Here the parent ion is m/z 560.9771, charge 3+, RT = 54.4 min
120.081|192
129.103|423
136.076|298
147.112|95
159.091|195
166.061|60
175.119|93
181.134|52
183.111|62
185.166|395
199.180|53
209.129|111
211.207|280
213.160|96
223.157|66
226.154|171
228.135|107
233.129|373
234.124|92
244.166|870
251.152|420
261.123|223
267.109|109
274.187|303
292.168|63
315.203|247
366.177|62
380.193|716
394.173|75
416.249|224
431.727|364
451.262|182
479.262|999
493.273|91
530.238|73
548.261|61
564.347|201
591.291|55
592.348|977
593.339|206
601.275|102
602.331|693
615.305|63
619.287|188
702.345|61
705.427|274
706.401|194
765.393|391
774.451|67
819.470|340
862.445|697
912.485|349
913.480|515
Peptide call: IHEVILNPYWTAPK
Confidence in the match: 0.99
Also possible: n/a
Modifications: none | Mass error: +3.5 ppm | Intensity explained: 75% | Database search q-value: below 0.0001 | Protein's organism: Brucella abortus | Measured neutral mass: 1679.909 Da
Identified fragments: 147.112: y1, 244.166: y2, 315.203: y3, 416.249: y4, 602.331: y5, 765.393: y6, 862.445: y7, 431.727: y7++, 251.152: b2, 380.193: b3, 479.262: b4, 592.348: b5, 705.427: b6, 819.470: b7, 129.103: y1-H2O, 226.154: y2-H2O, 223.157: a2, 564.347: a5, 185.166: internal VI-CO, 213.160: internal VI, 228.135: internal LN, 233.129: internal PY-CO, 261.123: internal PY, 267.109: internal HE, 366.177: internal HEV, 619.287: internal PYWTA, 136.076: immonium Y, 159.091: immonium W

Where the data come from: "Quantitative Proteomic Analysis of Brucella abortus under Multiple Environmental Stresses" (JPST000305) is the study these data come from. Species of origin: Brucella abortus. The sample: strain: 104-M; material: cells. enzyme=trypsin. Analysis was carried out on Q Exactive.